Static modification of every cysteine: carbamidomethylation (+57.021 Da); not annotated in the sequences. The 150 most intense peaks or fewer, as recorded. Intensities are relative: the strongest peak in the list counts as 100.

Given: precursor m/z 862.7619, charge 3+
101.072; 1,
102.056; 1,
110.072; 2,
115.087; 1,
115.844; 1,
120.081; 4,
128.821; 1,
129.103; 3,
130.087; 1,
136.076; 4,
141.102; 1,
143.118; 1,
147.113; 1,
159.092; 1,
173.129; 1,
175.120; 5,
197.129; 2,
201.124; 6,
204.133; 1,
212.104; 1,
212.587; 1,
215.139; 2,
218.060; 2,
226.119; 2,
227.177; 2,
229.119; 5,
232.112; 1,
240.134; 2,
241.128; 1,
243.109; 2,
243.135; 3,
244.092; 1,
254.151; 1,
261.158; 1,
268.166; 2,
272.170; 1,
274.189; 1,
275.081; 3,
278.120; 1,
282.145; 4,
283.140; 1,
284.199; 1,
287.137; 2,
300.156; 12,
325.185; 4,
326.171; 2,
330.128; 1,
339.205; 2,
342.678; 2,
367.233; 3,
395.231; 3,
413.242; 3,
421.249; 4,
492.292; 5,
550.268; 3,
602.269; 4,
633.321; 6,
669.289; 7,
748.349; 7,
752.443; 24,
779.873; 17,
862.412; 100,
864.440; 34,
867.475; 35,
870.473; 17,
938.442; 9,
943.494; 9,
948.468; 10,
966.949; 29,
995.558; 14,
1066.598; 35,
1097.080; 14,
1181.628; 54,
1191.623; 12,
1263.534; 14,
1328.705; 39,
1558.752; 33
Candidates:
1. EVALLEGGCVDDFDAKDFIAFVR | near certain, 99%
Modified residues: only the fixed ones | Chemical formula: C116H176N28O37S | Monoisotopic mass: 2585.2472 Da | Explained intensity: 49% | Cleavages seen: 14 of 22 | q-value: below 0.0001 | Source protein: Protein FAM98A (BN1205_014670, A0A125YK93)
Peak annotations:
a1 102.056
imm F 120.081
y1 175.120
a2 201.124
internal LE-CO 215.139
internal GC 218.060
internal LL 227.177
b2 229.119
internal LE 243.135
internal EGG 244.092
internal FI 261.158
y2 274.189
internal GGC 275.081
b3-H2O 282.145
internal VAL 284.199
b3 300.156
internal VDD 330.128
b4-H2O 395.231
b4 413.242
y3 421.249
y4 492.292
y6 752.443
y13++ 779.873
y7 867.475
y8 995.558
y9 1066.598
y10 1181.628
y11 1328.705
y13 1558.752

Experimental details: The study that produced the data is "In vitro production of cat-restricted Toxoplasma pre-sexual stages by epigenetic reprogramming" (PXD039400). Species in the dataset: Homo sapiens and Toxoplasma gondii RH. The sample: strain: RH AP2XII-1 mAID / AP2XI-2 mAID; material: infected human foreskin fibroblast cells; genotype: AP2XII-1 and AP2XI-2 conditional double knockdown (auxin-inducible degron); treatment: indole-3-acetic acid (AP2 depletion); time: 48 h; medium: DMEM with 10% fetal bovine serum. Digested with trypsin. Source instrument: Q Exactive HF.